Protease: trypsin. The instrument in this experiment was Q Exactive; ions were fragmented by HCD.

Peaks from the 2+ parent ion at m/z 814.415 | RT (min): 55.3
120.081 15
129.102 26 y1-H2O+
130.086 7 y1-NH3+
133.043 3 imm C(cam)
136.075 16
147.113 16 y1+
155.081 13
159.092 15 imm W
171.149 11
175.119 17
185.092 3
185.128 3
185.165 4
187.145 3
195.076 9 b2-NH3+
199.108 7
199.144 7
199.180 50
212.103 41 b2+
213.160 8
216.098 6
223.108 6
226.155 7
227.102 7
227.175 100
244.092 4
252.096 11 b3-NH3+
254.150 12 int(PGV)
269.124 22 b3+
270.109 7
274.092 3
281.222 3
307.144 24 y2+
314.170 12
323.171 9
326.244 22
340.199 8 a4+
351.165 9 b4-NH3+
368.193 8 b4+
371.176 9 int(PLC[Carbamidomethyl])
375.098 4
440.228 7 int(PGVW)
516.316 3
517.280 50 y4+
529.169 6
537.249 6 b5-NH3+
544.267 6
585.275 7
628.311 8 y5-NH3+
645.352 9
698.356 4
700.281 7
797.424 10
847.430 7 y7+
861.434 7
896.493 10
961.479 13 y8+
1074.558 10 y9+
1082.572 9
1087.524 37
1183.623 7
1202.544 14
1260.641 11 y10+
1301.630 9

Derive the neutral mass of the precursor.
In daltons, 1626.815, from (m/z − 1.00728) × 2.

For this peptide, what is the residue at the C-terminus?
Lysine [K].

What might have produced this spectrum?
  NPGVWLNTTQPLC[Carbamidomethyl]K, 99%

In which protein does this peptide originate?
Methyl-CpG-binding domain protein 3 (MBD3, O95983), residues 203 to 216.

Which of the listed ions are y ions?
y1, y2, y4, y7, y8, y9 and y10.

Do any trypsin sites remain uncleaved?
None.